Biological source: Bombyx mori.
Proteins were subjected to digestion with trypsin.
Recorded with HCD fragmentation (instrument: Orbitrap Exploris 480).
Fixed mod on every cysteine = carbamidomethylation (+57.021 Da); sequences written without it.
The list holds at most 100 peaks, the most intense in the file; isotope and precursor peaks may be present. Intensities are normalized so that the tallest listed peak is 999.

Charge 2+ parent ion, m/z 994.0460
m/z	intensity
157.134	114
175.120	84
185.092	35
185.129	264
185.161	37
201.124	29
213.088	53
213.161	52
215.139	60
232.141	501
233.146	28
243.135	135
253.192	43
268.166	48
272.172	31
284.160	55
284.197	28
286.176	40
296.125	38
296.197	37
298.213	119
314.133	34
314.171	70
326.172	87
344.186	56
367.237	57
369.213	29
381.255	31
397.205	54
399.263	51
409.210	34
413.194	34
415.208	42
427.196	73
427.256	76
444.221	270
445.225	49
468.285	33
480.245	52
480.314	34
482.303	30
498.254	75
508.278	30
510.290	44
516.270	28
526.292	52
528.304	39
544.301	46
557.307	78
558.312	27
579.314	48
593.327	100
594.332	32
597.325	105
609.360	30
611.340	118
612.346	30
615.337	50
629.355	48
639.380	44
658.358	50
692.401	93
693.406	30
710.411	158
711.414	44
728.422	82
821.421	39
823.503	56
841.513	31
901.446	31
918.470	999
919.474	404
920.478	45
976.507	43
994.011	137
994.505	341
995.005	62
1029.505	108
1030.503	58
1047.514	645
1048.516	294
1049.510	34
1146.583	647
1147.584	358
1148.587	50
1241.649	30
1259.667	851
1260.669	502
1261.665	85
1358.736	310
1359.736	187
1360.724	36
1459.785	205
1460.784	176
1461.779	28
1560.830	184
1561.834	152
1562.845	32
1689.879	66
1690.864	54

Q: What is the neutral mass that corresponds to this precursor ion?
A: Neutral mass: 1986.077 Da; formula: (m/z − 1.00728) × 2.

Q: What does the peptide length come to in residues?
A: Its length is 18 residues.

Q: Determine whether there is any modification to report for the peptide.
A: Nope.

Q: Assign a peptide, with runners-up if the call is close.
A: LALETTVLVEPYTLPDGR
Assignment confidence: very strong
Runners-up: none in contention

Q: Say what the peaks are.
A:
175.120	y1
232.141	y2
444.221	y4
557.307	y5
658.358	y6
821.421	y7
918.470	y8
1047.514	y9
1146.583	y10
1259.667	y11
1358.736	y12
1459.785	y13
1560.830	y14
1689.879	y15
185.129	b2
298.213	b3
427.256	b4
528.304	b5
629.355	b6
728.422	b7
841.513	b8
427.196	y4-NH3
901.446	y8-NH3
1029.505	y9-H2O
1241.649	y11-H2O
510.290	b5-H2O
611.340	b6-H2O
710.411	b7-H2O
823.503	b8-H2O
157.134	a2
399.263	a4
185.092	PD-CO internal
201.124	TV internal
213.088	PD internal
213.161	VL internal
215.139	TL internal
243.135	LE internal
314.171	ALE internal
326.172	VEP internal
344.186	LET internal
233.146	y2 M+1
445.225	y4 M+1
558.312	y5 M+1
612.346	b6-H2O M+1
711.414	b7-H2O M+1
919.474	y8 M+1
920.478	y8 M+2
1030.503	y9-H2O M+1
1048.516	y9 M+1
1147.584	y10 M+1
1148.587	y10 M+2
1260.669	y11 M+1
1261.665	y11 M+2
1359.736	y12 M+1
1460.784	y13 M+1
1461.779	y13 M+2
1561.834	y14 M+1
1562.845	y14 M+2

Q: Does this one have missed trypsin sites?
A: Missed cleavages: none.

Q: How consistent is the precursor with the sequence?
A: Calc. m/z 994.0410, error +5.1 ppm.

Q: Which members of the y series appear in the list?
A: y1, y2, y4, y5, y6, y7, y8, y9, y10, y11, y12, y13, y14 and y15.